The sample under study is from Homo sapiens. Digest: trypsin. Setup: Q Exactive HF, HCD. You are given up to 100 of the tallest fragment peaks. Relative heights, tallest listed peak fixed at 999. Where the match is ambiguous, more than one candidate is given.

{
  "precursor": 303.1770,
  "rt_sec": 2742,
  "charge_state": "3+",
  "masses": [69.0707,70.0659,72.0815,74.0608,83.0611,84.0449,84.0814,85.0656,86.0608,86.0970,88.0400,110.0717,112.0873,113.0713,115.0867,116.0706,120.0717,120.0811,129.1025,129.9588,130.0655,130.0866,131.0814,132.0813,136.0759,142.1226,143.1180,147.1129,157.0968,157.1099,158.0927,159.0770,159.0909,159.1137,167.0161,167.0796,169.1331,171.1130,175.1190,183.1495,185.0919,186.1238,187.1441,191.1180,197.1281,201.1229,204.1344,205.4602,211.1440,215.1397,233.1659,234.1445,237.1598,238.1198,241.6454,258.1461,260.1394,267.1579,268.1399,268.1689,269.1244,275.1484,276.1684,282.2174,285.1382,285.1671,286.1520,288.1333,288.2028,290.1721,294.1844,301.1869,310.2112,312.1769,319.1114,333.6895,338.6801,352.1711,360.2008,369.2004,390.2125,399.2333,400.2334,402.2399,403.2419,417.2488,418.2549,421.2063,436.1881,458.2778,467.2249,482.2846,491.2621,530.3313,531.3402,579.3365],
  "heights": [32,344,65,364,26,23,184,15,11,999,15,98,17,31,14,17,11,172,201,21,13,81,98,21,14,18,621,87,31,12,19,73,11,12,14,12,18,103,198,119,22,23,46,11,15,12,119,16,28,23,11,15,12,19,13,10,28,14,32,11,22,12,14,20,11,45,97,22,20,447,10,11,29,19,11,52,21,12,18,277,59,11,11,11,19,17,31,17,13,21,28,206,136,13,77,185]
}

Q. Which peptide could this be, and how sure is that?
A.
1. GLASPLGHR	firm, 99%

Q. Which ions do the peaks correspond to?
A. 175.1190 [y1], 312.1769 [y2], 369.2004 [y3], 482.2846 [y4], 241.6454 [y4++], 579.3365 [y5], 290.1721 [y5++], 333.6895 [y6++], 171.1130 [b2], 157.1099 [y1-H2O], 158.0927 [y1-NH3], 352.1711 [y3-NH3], 360.2008 [y7-H2O++], 143.1180 [a2], 131.0814 [int AS-CO], 157.0968 [int SP-CO], 159.0770 [int AS], 183.1495 [int PL-CO], 185.0919 [int SP], 211.1440 [int PL], 70.0659 [immonium P], 86.0970 [immonium L/I], 110.0717 [immonium H], 112.0873 [immonium R-NH3]

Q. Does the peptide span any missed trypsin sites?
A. None.

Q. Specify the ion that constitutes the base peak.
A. m/z 86.0970 is identified as immonium L/I, representing the immonium ion of leucine or isoleucine.

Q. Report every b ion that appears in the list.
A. b2.